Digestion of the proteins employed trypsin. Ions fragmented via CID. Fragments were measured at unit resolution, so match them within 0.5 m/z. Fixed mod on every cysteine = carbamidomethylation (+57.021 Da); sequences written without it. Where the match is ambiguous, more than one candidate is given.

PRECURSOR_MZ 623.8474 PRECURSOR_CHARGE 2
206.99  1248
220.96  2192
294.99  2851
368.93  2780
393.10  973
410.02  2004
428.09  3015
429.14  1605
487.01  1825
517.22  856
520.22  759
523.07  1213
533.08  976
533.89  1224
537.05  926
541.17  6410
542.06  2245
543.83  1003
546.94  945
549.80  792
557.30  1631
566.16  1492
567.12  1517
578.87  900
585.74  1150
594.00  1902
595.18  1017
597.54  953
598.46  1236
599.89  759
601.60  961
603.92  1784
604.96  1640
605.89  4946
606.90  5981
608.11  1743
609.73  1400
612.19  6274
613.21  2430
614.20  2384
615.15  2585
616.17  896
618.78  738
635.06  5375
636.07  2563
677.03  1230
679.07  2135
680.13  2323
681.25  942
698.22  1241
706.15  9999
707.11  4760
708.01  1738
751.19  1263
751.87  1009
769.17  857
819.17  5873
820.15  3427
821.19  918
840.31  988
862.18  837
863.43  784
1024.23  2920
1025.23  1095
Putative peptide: GSIGIIAPMAIGF (prob. 45%)
Measured neutral mass: 1245.680 Da
Fragment annotation:
b5-H2O+	410.02
b5+	428.09
y5-H2O+	520.22
b6-H2O+	523.07
b6+	541.17
b6+ iso1	542.06
b7+	612.19
b7+ iso1	613.21
y6+	635.06
y6+ iso1	636.07
y7+	706.15
y7+ iso1	707.11
y8+	819.17
y8+ iso1	820.15
b9+	840.31